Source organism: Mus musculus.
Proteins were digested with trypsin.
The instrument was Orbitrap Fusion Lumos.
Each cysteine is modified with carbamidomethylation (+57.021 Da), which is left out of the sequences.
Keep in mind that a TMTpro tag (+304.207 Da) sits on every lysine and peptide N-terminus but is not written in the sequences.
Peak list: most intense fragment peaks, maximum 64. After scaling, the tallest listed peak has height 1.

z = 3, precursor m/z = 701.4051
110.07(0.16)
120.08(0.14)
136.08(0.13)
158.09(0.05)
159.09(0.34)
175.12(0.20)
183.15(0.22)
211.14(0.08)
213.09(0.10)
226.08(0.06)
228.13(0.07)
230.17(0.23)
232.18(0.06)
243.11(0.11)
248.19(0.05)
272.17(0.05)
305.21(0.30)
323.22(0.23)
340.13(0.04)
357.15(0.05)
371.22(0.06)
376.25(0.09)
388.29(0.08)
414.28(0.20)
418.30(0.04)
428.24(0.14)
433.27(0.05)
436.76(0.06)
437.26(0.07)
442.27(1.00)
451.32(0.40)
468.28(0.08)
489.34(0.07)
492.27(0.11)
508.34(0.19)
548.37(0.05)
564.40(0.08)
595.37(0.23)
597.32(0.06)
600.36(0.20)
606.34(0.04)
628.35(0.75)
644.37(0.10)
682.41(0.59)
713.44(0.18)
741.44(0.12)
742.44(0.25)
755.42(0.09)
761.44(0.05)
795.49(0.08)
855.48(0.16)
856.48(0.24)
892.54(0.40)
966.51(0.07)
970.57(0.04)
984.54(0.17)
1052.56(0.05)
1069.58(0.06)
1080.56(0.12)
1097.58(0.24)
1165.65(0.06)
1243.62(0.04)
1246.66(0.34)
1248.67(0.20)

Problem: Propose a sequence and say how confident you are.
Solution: HWLNQNLPISSGK
P(correct): 99%

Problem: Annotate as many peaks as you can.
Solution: 110.07 = immonium H, 159.09 = immonium W, 183.15 = int(LP-CO), 211.14 = int(LP), 228.13 = int(LN), 243.11 = int(NQ), 305.21 = intact tag, 357.15 = int(NQN), 371.22 = b3++, 414.28 = a1, 428.24 = b4++, 442.27 = b1, 451.32 = y1, 492.27 = b5++, 508.34 = y2, 595.37 = y3, 597.32 = b7-NH3++, 600.36 = a2, 628.35 = b2, 682.41 = y4, 713.44 = a3, 741.44 = b3, 795.49 = y5, 855.48 = b4, 892.54 = y6, 966.51 = b5-NH3, 1069.58 = a6, 1080.56 = b6-NH3, 1097.58 = b6

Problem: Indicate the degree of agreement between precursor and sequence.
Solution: Theory gives m/z 701.4049; the error is then +0.2 ppm.

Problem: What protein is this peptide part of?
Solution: 3-mercaptopyruvate sulfurtransferase (Mpst, Q99J99), residues 134 to 146.